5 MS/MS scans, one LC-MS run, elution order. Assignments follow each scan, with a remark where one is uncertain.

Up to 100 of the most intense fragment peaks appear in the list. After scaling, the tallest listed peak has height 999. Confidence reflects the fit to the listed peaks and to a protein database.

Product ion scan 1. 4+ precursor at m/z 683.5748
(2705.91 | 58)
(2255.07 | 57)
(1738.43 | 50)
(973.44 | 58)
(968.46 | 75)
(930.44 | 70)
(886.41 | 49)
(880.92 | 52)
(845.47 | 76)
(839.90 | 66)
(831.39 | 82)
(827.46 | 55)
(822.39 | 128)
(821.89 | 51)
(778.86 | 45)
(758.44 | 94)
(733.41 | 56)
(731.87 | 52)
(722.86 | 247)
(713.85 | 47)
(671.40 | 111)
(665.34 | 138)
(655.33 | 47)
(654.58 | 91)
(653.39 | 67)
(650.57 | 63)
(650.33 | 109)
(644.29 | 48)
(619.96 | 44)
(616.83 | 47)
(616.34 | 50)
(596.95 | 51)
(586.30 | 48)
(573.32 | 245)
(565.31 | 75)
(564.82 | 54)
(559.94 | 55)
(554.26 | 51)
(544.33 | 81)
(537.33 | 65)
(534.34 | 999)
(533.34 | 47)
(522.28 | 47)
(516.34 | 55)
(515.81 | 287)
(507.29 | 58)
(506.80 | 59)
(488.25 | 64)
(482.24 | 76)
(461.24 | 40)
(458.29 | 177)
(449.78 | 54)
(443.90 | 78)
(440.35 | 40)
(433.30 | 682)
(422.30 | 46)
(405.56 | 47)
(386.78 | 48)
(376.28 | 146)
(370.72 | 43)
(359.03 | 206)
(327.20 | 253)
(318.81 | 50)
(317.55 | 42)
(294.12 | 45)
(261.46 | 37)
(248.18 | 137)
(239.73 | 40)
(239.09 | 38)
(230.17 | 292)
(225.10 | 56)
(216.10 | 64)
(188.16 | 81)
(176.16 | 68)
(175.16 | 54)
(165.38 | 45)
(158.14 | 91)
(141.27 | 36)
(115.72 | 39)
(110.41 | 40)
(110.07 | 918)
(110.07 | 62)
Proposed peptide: (tmt)-GRK(tmt)DDDS(ph)DDESQSSHTGK(tmt)
Chance of being right: 0.50
Next best: (tmt)-GRK(tmt)DDDSDDES(ph)QSSHTGK(tmt) (prob. 0.20); (tmt)-GRK(tmt)DDDSDDESQS(ph)SHTGK(tmt) (prob. 0.20); (tmt)-GRK(tmt)DDDSDDESQSS(ph)HTGK(tmt) (prob. 0.05)
Peaks accounted for (best match):
m/z 110.07: H immonium
m/z 216.10: internal SQ
m/z 225.10: internal SH
m/z 230.17: cleaved tag
m/z 327.20: y4-H2O++
m/z 370.72: y5-H2O++
m/z 376.28: y1
m/z 433.30: y2
m/z 449.78: b4-NH3++
m/z 458.29: b4++
m/z 506.80: b5-H2O++
m/z 507.29: b5-NH3++
m/z 515.81: b5++
m/z 516.34: y3-H2O
m/z 534.34: y3
m/z 573.32: b6++
m/z 586.30: y9-H2O++
m/z 653.39: y4-H2O
m/z 665.34: b8-H3PO4++
m/z 671.40: y4
m/z 722.86: b9-H3PO4++
m/z 758.44: y5
m/z 827.46: y6-H2O
m/z 845.47: y6

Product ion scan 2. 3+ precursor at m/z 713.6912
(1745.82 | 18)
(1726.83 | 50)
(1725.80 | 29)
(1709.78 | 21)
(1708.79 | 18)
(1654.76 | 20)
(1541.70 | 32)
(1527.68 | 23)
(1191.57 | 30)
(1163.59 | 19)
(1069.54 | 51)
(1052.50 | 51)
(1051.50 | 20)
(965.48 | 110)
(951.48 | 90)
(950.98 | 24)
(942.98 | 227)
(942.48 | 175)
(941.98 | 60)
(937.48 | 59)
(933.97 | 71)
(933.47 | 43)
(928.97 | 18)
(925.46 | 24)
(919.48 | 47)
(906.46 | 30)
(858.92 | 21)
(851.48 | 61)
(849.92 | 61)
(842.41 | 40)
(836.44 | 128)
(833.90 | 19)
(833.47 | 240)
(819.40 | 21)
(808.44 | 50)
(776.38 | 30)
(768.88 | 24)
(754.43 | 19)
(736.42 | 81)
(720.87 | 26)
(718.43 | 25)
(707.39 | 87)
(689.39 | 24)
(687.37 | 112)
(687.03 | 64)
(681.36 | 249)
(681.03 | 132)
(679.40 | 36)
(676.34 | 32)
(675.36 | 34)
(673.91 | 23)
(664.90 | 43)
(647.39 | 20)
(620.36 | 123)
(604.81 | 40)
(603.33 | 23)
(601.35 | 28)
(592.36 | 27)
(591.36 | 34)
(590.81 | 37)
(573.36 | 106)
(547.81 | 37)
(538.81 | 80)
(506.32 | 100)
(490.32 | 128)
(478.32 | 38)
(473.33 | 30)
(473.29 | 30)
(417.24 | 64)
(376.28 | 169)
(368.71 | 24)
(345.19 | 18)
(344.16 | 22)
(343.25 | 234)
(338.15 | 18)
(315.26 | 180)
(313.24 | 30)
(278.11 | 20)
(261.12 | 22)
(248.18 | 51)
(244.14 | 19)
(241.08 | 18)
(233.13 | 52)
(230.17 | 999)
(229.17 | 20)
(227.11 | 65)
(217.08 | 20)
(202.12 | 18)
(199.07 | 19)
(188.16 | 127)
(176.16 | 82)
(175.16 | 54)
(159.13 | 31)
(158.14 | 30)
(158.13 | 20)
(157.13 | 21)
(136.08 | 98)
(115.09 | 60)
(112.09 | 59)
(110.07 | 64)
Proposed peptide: (tmt)-LYNSEESRPYT(ph)NK(tmt)
Chance of being right: 0.90
Next best: (tmt)-LYNSEES(ph)RPYTNK(tmt) (prob. 0.10)
Peaks accounted for (best match):
m/z 112.09: R-NH3 immonium
m/z 136.08: Y immonium
m/z 230.17: cleaved tag
m/z 315.26: a1
m/z 343.25: b1
m/z 368.71: y4-H3PO4++
m/z 376.28: y1
m/z 417.24: y5-H3PO4++
m/z 473.29: y2-NH3
m/z 478.32: a2
m/z 490.32: y2
m/z 506.32: b2
m/z 538.81: y7-H3PO4++
m/z 573.36: y3-H3PO4
m/z 604.81: b8++
m/z 620.36: b3
m/z 679.40: a4
m/z 681.03: p-H3PO4+++
m/z 681.36: p-H3PO4+++ iso1
m/z 689.39: b4-H2O
m/z 707.39: b4
m/z 736.42: y4-H3PO4
m/z 776.38: b11-H3PO4++
m/z 808.44: a5
m/z 819.40: b5-NH3
m/z 833.47: y5-H3PO4
m/z 836.44: b5
m/z 849.92: y12-H3PO4++
m/z 937.48: a6
m/z 965.48: b6
m/z 1052.50: b7
m/z 1069.54: y6-H2O
m/z 1191.57: b8-NH3

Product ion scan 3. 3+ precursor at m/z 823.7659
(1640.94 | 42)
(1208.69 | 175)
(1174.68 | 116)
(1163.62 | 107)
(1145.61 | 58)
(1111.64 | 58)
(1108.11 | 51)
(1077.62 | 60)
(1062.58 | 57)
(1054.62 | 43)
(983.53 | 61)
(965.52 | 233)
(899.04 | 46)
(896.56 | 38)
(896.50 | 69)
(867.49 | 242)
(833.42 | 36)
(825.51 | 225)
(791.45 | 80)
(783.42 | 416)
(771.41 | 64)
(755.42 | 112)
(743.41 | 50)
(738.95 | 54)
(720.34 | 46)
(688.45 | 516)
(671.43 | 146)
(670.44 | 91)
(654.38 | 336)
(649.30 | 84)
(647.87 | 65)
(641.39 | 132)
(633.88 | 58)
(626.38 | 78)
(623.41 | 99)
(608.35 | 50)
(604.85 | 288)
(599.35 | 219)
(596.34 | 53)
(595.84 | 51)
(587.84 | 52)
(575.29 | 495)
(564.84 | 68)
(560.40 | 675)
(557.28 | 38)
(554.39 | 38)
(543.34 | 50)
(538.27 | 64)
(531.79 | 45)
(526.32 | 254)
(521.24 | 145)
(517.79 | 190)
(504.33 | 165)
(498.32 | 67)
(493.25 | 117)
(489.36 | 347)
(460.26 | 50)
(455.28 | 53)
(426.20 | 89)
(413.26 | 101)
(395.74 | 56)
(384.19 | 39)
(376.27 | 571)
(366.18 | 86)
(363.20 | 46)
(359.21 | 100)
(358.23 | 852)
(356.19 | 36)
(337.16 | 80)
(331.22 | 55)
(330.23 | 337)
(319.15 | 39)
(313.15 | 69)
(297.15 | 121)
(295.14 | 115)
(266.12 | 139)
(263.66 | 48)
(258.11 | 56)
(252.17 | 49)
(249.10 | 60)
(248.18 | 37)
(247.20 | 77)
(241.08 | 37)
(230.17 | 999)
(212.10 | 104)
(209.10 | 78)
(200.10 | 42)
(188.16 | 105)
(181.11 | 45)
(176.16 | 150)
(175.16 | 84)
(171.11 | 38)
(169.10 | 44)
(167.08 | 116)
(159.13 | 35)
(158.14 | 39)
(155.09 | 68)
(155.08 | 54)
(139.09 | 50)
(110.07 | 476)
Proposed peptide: (tmt)-QPAQELS(ph)PTPGGTAHQALK(tmt)
Chance of being right: 0.80
Next best: (tmt)-QPAQELSPT(ph)PGGTAHQALK(tmt) (prob. 0.20)
Peaks accounted for (best match):
m/z 110.07: H immonium
m/z 155.08: internal PG
m/z 169.10: internal PA
m/z 181.11: internal AH-CO
m/z 200.10: internal AQ
m/z 209.10: internal AH
m/z 212.10: internal PGG
m/z 230.17: cleaved tag
m/z 258.11: internal QE
m/z 266.12: internal HQ
m/z 297.15: internal PAQ
m/z 313.15: internal TPGG
m/z 330.23: a1
m/z 337.16: internal AHQ
m/z 358.23: b1
m/z 376.27: y1
m/z 384.19: internal PGGTA
m/z 413.26: y5++
m/z 426.20: internal PAQE
m/z 455.28: b2
m/z 489.36: y2
m/z 498.32: a3
m/z 521.24: internal PGGTAH
m/z 526.32: b3
m/z 560.40: y3
m/z 595.84: y10-H2O++
m/z 596.34: y10-NH3++
m/z 604.85: y10++
m/z 626.38: a4
m/z 654.38: b4
m/z 670.44: y4-H2O
m/z 671.43: y4-NH3
m/z 688.45: y4
m/z 755.42: a5
m/z 783.42: b5
m/z 825.51: y5
m/z 896.50: b6
m/z 965.52: b7-H3PO4
m/z 1054.62: y8
m/z 1062.58: b8-H3PO4
m/z 1111.64: y9
m/z 1163.62: b9-H3PO4
m/z 1208.69: y10

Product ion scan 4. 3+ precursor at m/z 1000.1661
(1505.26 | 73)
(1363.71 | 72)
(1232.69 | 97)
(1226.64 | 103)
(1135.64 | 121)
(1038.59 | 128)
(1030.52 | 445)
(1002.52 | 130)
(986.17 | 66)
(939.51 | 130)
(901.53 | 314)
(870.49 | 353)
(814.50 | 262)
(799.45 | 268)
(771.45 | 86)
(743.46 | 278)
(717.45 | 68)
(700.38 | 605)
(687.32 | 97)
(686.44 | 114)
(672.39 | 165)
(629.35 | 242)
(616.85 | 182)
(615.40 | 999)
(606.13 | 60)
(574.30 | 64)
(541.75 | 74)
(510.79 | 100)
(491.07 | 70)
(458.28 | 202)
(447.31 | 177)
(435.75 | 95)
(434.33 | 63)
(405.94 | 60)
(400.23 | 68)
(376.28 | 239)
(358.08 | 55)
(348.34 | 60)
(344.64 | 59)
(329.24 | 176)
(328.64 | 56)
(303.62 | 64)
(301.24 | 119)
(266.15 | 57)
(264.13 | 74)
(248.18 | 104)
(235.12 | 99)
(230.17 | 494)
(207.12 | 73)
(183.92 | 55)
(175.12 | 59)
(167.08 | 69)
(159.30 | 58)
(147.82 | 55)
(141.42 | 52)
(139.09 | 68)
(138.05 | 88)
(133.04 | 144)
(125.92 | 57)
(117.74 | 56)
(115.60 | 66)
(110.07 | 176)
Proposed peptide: (tmt)-VEGNAVAC(cam)PVSSAQS(ph)PPHSAGAPAAK(tmt)
Chance of being right: 0.65
Next best: (tmt)-VEGNAVAC(cam)PVSS(ph)AQSPPHSAGAPAAK(tmt) (prob. 0.15); (tmt)-VEGNAVAC(cam)PVS(ph)SAQSPPHSAGAPAAK(tmt) (prob. 0.15)
Peaks accounted for (best match):
m/z 110.07: H immonium
m/z 133.04: C(cam) immonium
m/z 207.12: internal PH-CO
m/z 230.17: cleaved tag
m/z 235.12: internal PH
m/z 301.24: a1
m/z 329.24: b1
m/z 376.28: y1
m/z 447.31: y2
m/z 458.28: b2
m/z 510.79: y9-H2O++
m/z 615.40: y4
m/z 616.85: y11++
m/z 629.35: b4
m/z 672.39: a5
m/z 686.44: y5
m/z 700.38: b5
m/z 743.46: y6
m/z 771.45: a6
m/z 799.45: b6
m/z 814.50: y7
m/z 870.49: b7
m/z 901.53: y8
m/z 1030.52: b8
m/z 1038.59: y9
m/z 1135.64: y10
m/z 1226.64: b10
m/z 1232.69: y11

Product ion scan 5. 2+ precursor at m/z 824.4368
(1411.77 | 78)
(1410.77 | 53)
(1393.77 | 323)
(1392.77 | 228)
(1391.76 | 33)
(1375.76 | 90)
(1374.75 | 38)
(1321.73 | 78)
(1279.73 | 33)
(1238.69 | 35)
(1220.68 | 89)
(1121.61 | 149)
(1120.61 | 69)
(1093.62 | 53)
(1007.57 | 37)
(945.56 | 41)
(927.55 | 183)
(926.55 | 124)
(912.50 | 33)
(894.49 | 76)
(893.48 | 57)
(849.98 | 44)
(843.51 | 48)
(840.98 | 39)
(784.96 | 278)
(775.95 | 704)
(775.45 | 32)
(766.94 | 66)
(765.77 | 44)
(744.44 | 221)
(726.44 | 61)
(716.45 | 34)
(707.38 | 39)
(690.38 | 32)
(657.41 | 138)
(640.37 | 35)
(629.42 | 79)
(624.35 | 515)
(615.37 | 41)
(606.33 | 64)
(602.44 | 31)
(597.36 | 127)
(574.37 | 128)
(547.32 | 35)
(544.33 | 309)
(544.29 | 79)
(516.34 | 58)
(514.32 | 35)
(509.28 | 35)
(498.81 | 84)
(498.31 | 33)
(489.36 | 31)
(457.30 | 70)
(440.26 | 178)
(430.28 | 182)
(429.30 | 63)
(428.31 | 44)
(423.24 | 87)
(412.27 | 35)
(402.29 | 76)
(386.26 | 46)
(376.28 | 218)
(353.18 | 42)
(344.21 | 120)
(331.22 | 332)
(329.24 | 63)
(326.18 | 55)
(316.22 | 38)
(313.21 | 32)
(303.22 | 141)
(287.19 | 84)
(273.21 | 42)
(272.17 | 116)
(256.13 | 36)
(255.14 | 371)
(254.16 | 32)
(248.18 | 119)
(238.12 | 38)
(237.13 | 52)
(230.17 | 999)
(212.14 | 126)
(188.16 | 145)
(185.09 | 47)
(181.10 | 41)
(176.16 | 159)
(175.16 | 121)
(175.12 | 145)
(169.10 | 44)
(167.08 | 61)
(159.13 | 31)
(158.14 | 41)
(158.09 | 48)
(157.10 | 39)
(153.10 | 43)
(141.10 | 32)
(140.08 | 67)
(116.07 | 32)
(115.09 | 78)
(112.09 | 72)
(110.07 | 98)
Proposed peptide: (tmt)-TVNLSVT(ph)PSPAPR
Chance of being right: 0.99
Peaks accounted for:
m/z 112.09: R-NH3 immonium
m/z 158.09: y1-NH3
m/z 175.12: y1
m/z 230.17: cleaved tag
m/z 238.12: internal SPA-H2O
m/z 254.16: y2-H2O
m/z 255.14: y2-NH3
m/z 256.13: internal SPA
m/z 272.17: y2
m/z 303.22: a1
m/z 326.18: y3-NH3
m/z 331.22: b1
m/z 353.18: internal PSPA
m/z 402.29: a2
m/z 412.27: b2-H2O
m/z 423.24: y4-NH3
m/z 430.28: b2
m/z 440.26: y4
m/z 509.28: y5-H2O
m/z 516.34: a3
m/z 544.33: b3
m/z 606.33: y6-H2O
m/z 624.35: y6
m/z 629.42: a4
m/z 657.41: b4
m/z 707.38: y7-H3PO4
m/z 716.45: a5
m/z 726.44: b5-H2O
m/z 744.44: b5
m/z 775.45: p-H3PO4++
m/z 843.51: b6
m/z 893.48: y9-H3PO4
m/z 926.55: b7-H3PO4
m/z 1120.61: y11-H3PO4

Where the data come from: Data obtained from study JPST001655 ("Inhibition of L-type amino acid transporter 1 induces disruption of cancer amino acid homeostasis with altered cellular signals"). Source organism: Homo sapiens. Tryptic phosphopeptides enriched by Fe(III)-IMAC, TMT 10-plex labeled, mixed, high pH C18 fractionated; nano LC-MS/MS on Q Exactive, MS2-based TMT quantitation. Experimental condition: material: biliary tract cancer cells; strain: KKU-100; time: 30 min; extract: Fe(III)-IMAC phosphopeptide enrichment. Proteolytic enzyme: trypsin. Acquired on Q Exactive.